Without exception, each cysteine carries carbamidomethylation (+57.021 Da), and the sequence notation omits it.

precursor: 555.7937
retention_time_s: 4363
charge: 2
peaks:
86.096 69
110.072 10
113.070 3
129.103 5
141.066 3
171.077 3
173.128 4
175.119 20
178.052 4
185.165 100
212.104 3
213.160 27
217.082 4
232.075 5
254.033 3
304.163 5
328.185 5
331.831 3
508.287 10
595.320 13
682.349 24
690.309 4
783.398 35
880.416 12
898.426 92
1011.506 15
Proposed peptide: VLDTSSAYVR
Estimated confidence: 0.99
Other contenders: -
PTMs: none
Calculated monoisotopic mass: 1109.5717 Da
Cleavages seen: 7 of 9
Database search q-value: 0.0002
From protein: Kinesin-like protein unc-104 (unc-104, P23678)
Protein positions: 1265-1274
Neutral mass: 1109.573 Da
Stretches of unproven order: A7-V9
What each peak is: 86.096 (Imm-L/I); 175.119 (y1); 185.165 (a2); 213.160 (b2); 217.082 (int(DT)); 328.185 (b3); 508.287 (y4); 595.320 (y5); 682.349 (y6); 783.398 (y7); 880.416 (y8-H2O); 898.426 (y8); 1011.506 (y9)

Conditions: The sample material stems from Caenorhabditis elegans. Sample details: material: whole animals, neuronal proteins labelled by TurboID; genotype: pkc-1(nj3) loss of function; pan-neuronal TurboID; time: young adult; extract: streptavidin-enriched proteins, total peptides. Peptides were produced with trypsin as the protease. Instrument = Q Exactive HF; fragmentation = HCD.